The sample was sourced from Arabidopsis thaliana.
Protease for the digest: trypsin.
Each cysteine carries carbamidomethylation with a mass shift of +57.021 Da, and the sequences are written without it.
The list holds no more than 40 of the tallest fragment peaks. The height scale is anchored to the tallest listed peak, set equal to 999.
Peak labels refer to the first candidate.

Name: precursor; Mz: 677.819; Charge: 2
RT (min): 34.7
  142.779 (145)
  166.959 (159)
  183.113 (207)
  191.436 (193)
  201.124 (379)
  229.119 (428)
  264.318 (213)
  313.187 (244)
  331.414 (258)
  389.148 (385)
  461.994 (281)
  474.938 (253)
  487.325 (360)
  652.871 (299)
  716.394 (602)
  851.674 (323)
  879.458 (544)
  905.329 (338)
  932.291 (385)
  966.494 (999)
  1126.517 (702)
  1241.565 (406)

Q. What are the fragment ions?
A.
| m/z | ion |
|---|---|
| 487.325 | y4 |
| 716.394 | y6 +ND |
| 879.458 | y7 +Y |
| 966.494 | y8 +S |
| 1126.517 | y9 +C |
| 229.119 | b2 +ID |
| 389.148 | b3 +C |
| 201.124 | a2 |

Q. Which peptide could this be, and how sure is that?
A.
- IDCSYNDLNIK (near certain, 99%)

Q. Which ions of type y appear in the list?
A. y4, y6, y7, y8 and y9.